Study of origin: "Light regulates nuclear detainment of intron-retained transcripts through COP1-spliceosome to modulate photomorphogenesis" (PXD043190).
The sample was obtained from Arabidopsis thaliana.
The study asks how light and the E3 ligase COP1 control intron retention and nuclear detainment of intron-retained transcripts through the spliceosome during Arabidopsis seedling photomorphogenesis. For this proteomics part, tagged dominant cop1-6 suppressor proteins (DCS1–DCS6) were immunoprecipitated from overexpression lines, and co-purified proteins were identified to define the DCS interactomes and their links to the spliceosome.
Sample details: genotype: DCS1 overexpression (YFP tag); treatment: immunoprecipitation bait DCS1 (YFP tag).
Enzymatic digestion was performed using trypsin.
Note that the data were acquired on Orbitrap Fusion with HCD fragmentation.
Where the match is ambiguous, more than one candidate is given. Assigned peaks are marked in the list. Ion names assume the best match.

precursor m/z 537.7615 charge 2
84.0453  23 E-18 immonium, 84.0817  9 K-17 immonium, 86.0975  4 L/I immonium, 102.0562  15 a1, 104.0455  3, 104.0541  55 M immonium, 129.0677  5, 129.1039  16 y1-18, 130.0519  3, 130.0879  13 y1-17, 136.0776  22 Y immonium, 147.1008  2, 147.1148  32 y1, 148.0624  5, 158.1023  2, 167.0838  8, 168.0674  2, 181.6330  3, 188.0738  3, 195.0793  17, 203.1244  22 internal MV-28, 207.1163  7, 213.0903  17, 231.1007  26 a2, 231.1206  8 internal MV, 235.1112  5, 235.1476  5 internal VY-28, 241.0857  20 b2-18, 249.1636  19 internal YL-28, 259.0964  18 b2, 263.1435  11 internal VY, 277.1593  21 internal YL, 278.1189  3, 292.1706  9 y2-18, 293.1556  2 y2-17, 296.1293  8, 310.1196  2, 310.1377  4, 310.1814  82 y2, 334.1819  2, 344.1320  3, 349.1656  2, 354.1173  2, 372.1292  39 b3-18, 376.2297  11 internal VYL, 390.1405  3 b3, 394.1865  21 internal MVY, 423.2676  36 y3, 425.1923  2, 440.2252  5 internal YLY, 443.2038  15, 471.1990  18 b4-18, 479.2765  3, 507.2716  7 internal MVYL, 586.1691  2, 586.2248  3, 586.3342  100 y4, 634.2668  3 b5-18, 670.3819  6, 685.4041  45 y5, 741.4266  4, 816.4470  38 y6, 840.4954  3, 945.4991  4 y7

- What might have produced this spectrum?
  * EEMVYLYK (near certain)

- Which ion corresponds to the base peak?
  m/z 586.3342 represents y4, namely the last 4 residues (YLYK), charge 1+.

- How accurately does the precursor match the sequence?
  Using the theoretical m/z of 537.7624, one obtains an error of -1.8 ppm.

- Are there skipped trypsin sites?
  Zero.